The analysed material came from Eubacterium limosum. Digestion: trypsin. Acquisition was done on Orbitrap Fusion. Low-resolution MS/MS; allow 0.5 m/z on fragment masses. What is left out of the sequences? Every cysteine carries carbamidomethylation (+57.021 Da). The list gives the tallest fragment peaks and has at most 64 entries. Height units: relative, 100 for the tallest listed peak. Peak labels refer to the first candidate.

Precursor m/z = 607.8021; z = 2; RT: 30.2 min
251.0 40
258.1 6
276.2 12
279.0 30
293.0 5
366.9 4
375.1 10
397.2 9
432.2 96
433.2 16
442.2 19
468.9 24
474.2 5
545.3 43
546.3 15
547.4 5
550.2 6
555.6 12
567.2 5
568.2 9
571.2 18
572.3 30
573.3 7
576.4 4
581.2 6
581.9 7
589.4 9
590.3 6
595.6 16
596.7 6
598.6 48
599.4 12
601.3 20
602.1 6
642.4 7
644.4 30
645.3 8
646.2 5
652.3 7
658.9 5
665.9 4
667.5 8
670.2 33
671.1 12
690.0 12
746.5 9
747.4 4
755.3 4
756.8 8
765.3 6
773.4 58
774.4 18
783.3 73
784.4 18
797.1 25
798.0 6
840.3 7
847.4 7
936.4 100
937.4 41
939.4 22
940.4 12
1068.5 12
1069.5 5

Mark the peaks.
251.0 = a2, 258.1 = y2-H2O, 276.2 = y2, 279.0 = b2, 375.1 = y3, 432.2 = y4, 433.2 = y4 13C, 442.2 = b3, 468.9 = y8^2, 545.3 = y5, 546.3 = y5 13C, 550.2 = y9^2, 571.2 = b4, 598.6 = precursor-H2O^2, 644.4 = y6, 645.3 = y6 13C, 652.3 = b5-H2O, 670.2 = b5, 671.1 = b5 13C, 765.3 = b6-H2O, 773.4 = y7, 774.4 = y7 13C, 783.3 = b6, 784.4 = b6 13C, 840.3 = b7, 936.4 = y8, 937.4 = y8 13C, 939.4 = b8, 940.4 = b8 13C, 1068.5 = b9, 1069.5 = b9 13C

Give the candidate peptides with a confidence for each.
DYYEVLGVEK (high, 99%)

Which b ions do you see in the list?
b2, b3, b4, b5, b6, b7, b8 and b9.